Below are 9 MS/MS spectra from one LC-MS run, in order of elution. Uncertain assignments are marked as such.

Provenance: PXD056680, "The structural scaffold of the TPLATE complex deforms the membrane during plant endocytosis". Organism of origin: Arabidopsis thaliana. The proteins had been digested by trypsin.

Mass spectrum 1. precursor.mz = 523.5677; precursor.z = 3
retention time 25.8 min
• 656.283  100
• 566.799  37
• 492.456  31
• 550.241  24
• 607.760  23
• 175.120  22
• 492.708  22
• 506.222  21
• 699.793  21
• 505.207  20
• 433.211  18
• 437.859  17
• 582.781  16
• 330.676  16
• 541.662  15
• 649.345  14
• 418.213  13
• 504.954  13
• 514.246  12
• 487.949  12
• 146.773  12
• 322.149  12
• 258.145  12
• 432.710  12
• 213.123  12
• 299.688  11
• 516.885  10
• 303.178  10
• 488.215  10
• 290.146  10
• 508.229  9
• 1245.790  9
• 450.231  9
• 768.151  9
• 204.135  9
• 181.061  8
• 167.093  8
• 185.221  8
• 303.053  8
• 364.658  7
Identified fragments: -
Rank 1: none found

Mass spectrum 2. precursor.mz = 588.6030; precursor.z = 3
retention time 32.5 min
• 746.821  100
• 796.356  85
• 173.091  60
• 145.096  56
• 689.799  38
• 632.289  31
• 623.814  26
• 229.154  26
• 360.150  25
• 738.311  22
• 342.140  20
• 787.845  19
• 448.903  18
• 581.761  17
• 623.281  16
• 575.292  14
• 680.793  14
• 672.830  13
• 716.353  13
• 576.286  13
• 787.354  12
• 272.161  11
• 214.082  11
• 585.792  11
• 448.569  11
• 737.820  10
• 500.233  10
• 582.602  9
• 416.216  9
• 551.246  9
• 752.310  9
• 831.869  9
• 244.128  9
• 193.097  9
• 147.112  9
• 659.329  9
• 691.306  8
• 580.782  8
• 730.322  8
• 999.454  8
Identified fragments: {"145.096": "a2", "173.091": "b2", "214.082": "y4-NH3^2+", "272.161": "b3", "500.233": "y10^2+", "581.761": "y11^2+", "582.602": "precursor-H2O^3+", "623.281": "y12-H2O^2+", "632.289": "y12^2+", "680.793": "y13-H2O^2+", "689.799": "y13^2+", "737.820": "y14-H2O^2+", "738.311": "y14-NH3^2+", "746.821": "y14^2+", "787.354": "y15-H2O^2+", "787.845": "y15-NH3^2+", "796.356": "y15^2+", "831.869": "y16^2+", "999.454": "y10"}
Rank 1: TAVNDTYGSRPASSHSN - 0.90
Modifications: none; Matched intensity: 66%

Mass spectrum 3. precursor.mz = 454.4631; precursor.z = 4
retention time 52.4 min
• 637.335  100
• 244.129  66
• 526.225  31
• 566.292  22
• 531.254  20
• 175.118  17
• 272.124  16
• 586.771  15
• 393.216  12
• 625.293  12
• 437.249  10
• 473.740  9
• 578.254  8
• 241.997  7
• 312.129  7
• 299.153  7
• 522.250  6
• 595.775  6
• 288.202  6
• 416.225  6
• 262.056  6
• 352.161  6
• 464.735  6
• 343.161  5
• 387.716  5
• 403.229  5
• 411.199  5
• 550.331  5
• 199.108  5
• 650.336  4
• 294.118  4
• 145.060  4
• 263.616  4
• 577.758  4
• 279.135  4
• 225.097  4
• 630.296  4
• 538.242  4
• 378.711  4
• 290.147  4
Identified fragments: {"175.118": "y1", "263.616": "b5^2+", "294.118": "b3-H2O", "312.129": "b3", "352.161": "internal HVD", "378.711": "y6-H2O^2+", "387.716": "y6^2+", "411.199": "b4", "416.225": "y7^2+", "437.249": "y3", "464.735": "y8-H2O^2+", "473.740": "y8^2+", "522.250": "y9-H2O^2+", "526.225": "b5", "531.254": "y9^2+", "550.331": "y4", "586.771": "y10-H2O^2+", "595.775": "y10^2+", "625.293": "b6"}
Rank 1: SSHVDVEDDGHSIYVR - 0.99
Modifications: none; Matched intensity: 37%

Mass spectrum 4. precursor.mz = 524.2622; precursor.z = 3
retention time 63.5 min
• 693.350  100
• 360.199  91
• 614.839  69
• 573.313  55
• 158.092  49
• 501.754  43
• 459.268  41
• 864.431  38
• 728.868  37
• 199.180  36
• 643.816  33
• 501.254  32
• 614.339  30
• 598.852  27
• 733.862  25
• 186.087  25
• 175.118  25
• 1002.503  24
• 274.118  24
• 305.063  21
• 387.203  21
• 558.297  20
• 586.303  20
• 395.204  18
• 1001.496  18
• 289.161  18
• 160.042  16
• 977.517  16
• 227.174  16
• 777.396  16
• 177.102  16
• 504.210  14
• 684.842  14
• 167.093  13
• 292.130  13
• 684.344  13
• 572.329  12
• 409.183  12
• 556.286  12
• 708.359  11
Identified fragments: {"158.092": "a2", "175.118": "y1", "186.087": "b2", "274.118": "internal SGF-H2O", "289.161": "y2", "292.130": "internal SGF", "360.199": "y3", "395.204": "internal H[Carbamidomethyl]LS", "409.183": "internal VDH[Carbamidomethyl]", "459.268": "y4", "556.286": "y5-NH3", "573.313": "y5", "586.303": "y10^2+", "643.816": "y11^2+", "684.344": "y12-H2O^2+", "684.842": "y12-NH3^2+", "693.350": "y12^2+", "728.868": "y13^2+", "777.396": "y7", "864.431": "y8", "977.517": "y9"}
Rank 1: NAVDH[Carbamidomethyl]LSGFNVANR - 0.75; or other - 0.25

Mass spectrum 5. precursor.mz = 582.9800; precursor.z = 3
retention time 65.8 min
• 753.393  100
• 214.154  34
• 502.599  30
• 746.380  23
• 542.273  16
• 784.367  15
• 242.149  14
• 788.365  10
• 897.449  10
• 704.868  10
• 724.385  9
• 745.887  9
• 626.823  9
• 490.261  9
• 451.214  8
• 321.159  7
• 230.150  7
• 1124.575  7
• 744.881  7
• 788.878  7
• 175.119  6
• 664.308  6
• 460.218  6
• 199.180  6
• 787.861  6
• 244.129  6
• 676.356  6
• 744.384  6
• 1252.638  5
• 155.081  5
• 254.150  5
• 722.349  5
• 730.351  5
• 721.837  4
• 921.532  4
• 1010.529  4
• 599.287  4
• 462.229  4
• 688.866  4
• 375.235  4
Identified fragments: {"155.081": "internal PG", "175.119": "y1", "214.154": "a2", "242.149": "b2", "254.150": "internal PGV", "462.229": "y4", "502.599": "y15^3+", "599.287": "y5", "626.823": "y12^2+", "676.356": "y13^2+", "704.868": "y14^2+", "744.384": "y15-H2O^2+", "744.881": "y15-NH3^2+", "753.393": "y15^2+", "784.367": "y7", "897.449": "y8", "1010.529": "y9", "1124.575": "y10", "1252.638": "y12"}
Rank 1: [Carbamidomethyl]-IAPGVGANLLGQHSAER - 0.65; or other - 0.35

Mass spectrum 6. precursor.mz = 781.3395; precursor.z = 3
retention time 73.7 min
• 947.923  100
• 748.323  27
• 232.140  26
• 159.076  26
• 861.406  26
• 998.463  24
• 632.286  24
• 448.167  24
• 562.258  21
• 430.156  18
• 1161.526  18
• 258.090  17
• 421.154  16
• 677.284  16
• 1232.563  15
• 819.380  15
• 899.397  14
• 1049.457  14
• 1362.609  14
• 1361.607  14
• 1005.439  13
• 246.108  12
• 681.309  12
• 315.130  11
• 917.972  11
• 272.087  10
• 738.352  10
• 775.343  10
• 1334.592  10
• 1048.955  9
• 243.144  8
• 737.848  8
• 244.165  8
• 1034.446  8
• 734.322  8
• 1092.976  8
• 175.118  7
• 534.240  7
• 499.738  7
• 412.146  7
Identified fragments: {"159.076": "b2", "175.118": "y1", "232.140": "y2", "246.108": "b3", "258.090": "internal PC[Carbamidomethyl]", "315.130": "b4-H2O", "421.154": "internal PC[Carbamidomethyl]Y", "430.156": "b5-H2O", "448.167": "b5", "499.738": "y9^2+", "534.240": "internal PC[Carbamidomethyl]YI", "562.258": "y5", "677.284": "y6", "681.309": "y12^2+", "734.322": "internal PC[Carbamidomethyl]YIEA", "737.848": "y13^2+", "738.352": "y13^2+ 13C", "748.323": "y7", "819.380": "y14^2+", "861.406": "y8", "899.397": "y15^2+", "947.923": "y16^2+", "998.463": "y9", "1005.439": "y17^2+", "1048.955": "y18^2+", "1049.457": "y18^2+ 13C", "1161.526": "y10", "1232.563": "y11", "1361.607": "y12", "1362.609": "y12 13C"}
Rank 1: TGSSDPC[Carbamidomethyl]YIEAYHLADTNDGR - 0.99
Modifications: carbamidomethylation on C7; Matched intensity: 84%

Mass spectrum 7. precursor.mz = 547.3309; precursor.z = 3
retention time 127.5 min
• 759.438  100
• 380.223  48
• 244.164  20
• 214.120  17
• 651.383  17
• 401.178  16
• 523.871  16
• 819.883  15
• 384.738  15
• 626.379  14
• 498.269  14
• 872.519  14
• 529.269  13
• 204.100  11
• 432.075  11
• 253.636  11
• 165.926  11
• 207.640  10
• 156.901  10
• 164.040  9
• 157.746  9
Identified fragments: {"214.120": "b3", "244.164": "y2", "380.223": "y7^2+", "626.379": "b7", "759.438": "y7", "872.519": "y8"}
Rank 1: AAAVSILAALPAFSLPK - 0.90
Modifications: none; Matched intensity: 53%

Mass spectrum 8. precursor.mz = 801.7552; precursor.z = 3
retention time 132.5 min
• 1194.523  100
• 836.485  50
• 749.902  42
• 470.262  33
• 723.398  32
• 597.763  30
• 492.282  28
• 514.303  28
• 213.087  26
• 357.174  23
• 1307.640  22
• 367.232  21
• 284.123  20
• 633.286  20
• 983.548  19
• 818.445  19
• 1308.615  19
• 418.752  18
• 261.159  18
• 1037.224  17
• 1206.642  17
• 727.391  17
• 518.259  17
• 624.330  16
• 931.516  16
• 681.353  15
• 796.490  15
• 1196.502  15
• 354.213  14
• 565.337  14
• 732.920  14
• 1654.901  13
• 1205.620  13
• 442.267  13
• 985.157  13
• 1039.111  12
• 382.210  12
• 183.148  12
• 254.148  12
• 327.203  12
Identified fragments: {"213.087": "internal PD", "254.148": "internal PGV", "261.159": "y2", "357.174": "b3", "367.232": "internal LPGV", "442.267": "a4", "470.262": "b4", "514.303": "internal PGVLF", "518.259": "y4", "597.763": "y10^2+", "624.330": "b6", "633.286": "y5", "723.398": "b7", "836.485": "b8", "983.548": "b9", "1194.523": "y10"}
Rank 1: [Carbamidomethyl]-LEGLPGVLFILPDSYVDQENK - 0.70; or other - 0.30

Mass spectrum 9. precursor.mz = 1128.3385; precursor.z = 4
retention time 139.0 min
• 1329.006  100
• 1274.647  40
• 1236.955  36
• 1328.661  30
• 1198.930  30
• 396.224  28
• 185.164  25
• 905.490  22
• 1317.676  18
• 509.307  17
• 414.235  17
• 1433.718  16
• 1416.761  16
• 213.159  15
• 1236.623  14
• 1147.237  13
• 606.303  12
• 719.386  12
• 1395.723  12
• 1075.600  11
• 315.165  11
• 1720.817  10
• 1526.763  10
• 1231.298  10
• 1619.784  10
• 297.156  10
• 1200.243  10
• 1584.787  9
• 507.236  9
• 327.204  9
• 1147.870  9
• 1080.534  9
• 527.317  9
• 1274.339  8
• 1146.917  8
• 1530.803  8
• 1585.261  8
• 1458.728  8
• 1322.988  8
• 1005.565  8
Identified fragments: {"185.164": "a2", "213.159": "b2", "297.156": "internal NSI-H2O", "315.165": "internal NSI", "327.204": "b3", "396.224": "b4-H2O", "414.235": "b4", "507.236": "y4", "509.307": "b5-H2O", "527.317": "b5", "606.303": "y5", "719.386": "y6", "905.490": "y8", "1075.600": "y10", "1146.917": "y30^3+", "1198.930": "y32^3+", "1236.623": "y33^3+", "1236.955": "y33^3+ 13C", "1274.339": "y34^3+", "1317.676": "y12", "1328.661": "y35^3+", "1329.006": "y35^3+ 13C", "1416.761": "y13", "1526.763": "y26^2+", "1619.784": "y28^2+"}
Rank 1: LVNSIYILGVTVADH[Carbamidomethyl]DNSINVFEC[Carbamidomethyl]IHIVNQAVSVIVTAC[Carbamidomethyl]R - 0.15; or LVNSIYILGVTVADHDNSINVFEC[Carbamidomethyl]IH[Carbamidomethyl]IVNQAVSVIVTAC[Carbamidomethyl]R - 0.15; or other - 0.70